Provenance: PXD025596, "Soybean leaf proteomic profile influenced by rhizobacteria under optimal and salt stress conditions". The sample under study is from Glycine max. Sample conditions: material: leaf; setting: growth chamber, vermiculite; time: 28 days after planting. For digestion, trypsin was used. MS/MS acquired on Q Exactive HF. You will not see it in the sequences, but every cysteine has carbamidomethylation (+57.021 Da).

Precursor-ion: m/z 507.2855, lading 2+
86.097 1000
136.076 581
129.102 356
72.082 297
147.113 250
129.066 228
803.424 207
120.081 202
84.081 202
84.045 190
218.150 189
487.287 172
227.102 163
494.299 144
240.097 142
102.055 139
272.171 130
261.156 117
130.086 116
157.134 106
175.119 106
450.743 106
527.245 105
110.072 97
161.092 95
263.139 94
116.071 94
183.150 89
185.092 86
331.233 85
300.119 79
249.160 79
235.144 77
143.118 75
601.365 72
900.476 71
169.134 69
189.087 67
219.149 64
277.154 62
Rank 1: IPSDLNINK (confidence 0.99)
Molecular formula: C44H76N12O15 | Theoretical neutral mass: 1012.5553 Da | Error: +1.1 ppm | Intensity explained: 42% | Bond coverage: 5 of 8 | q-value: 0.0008 | Residues whose order the peaks leave open: S3-D4, L5-I7
Peak assignments:
imm(K-NH3): 84.081
imm(L/I): 86.097
y1-H2O: 129.102
y1-NH3: 130.086
y1: 147.113
a2: 183.150
y2: 261.156
internal PSD: 300.119
y8^2+: 450.743
internal PSDLN: 527.245
y5: 601.365
y7: 803.424
y8: 900.476